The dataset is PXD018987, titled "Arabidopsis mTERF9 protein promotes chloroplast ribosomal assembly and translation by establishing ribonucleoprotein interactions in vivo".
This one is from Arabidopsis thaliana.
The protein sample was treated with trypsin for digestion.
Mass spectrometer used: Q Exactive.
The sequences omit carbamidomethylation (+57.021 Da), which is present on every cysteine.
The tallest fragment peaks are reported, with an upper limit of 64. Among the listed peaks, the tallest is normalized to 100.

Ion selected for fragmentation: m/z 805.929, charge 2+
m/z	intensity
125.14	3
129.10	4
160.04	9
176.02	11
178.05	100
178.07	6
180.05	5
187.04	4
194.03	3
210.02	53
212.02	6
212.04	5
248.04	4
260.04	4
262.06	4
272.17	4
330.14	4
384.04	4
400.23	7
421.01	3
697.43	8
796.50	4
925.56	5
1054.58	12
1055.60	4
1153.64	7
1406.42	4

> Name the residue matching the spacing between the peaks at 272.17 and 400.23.
Observed 128.06, residue mass 128.06, matched to glutamine (Q).

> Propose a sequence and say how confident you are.
NSQQVEEVVVVQPR, 0.99

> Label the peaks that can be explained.
y9 = 1054.58 | y6 = 697.43 | y10 = 1153.64 | y3 = 400.23 | y7 = 796.50 | y2 = 272.17 | b3 = 330.14

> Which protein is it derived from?
procollagen-proline 4-dioxygenase (AT9943_LOCUS12296, A0A7G2ERG3), residues 723 to 736 (shared; other genes: 2).

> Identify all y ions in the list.
y2, y3, y6, y7, y9 and y10.

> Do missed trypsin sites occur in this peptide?
Zero.

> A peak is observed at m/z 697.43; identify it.
m/z 697.43 is due to y6, that is, the last 6 residues (VVVQPR), charge 1+.